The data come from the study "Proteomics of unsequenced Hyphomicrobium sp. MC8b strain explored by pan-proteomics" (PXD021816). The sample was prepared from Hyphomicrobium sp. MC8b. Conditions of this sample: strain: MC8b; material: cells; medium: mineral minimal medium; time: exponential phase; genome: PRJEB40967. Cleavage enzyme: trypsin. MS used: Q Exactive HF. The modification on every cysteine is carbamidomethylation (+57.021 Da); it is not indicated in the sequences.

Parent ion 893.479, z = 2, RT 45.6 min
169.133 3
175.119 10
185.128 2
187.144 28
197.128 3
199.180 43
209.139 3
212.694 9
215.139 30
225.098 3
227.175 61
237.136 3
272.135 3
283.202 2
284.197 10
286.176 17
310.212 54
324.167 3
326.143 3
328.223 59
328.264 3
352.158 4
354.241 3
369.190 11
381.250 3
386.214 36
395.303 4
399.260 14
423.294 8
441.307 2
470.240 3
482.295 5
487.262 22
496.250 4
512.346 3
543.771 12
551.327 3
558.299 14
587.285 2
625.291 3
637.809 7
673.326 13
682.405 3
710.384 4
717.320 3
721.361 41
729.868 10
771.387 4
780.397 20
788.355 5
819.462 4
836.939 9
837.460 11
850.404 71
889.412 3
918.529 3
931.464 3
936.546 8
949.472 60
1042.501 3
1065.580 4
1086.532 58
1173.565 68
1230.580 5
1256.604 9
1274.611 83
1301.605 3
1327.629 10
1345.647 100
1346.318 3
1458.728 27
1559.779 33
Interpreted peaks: 175.119 (y1); 386.214 (y3); 487.262 (y4); 558.299 (y5); 721.361 (y6); 850.404 (y7); 949.472 (y8); 1086.532 (y9); 543.771 (y9++); 1173.565 (y10); 587.285 (y10++); 1274.611 (y11); 637.809 (y11++); 1345.647 (y12); 673.326 (y12++); 1458.728 (y13); 729.868 (y13++); 1559.779 (y14); 780.397 (y14++); 836.939 (y15++); 227.175 (b2); 328.223 (b3); 441.307 (b4); 512.346 (b5); 936.546 (b9); 272.135 (y2-NH3); 369.190 (y3-NH3); 470.240 (y4-NH3); 931.464 (y8-H2O); 1256.604 (y11-H2O); 1327.629 (y12-H2O); 771.387 (y14-H2O++); 310.212 (b3-H2O); 423.294 (b4-H2O); 199.180 (a2); 185.128 (IA internal); 187.144 (LT-CO internal); 197.128 (LT-H2O internal); 209.139 (HV-CO internal); 215.139 (LT internal); 225.098 (SH internal); 237.136 (HV internal); 286.176 (TIA internal); 324.167 (SHV internal); 326.143 (TSH internal); 399.260 (LTIA internal)
Leading candidate: ILTIATSHVEYATPNR
Assignment confidence: secure
Modifications: none
Elemental formula: C79H128N22O25
Monoisotopic mass: 1784.9421 Da
Matched intensity: 91%
Cleavages seen: 14 of 15
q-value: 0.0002
Measured neutral mass: 1784.943 Da
Stretches of unproven order: P14-N15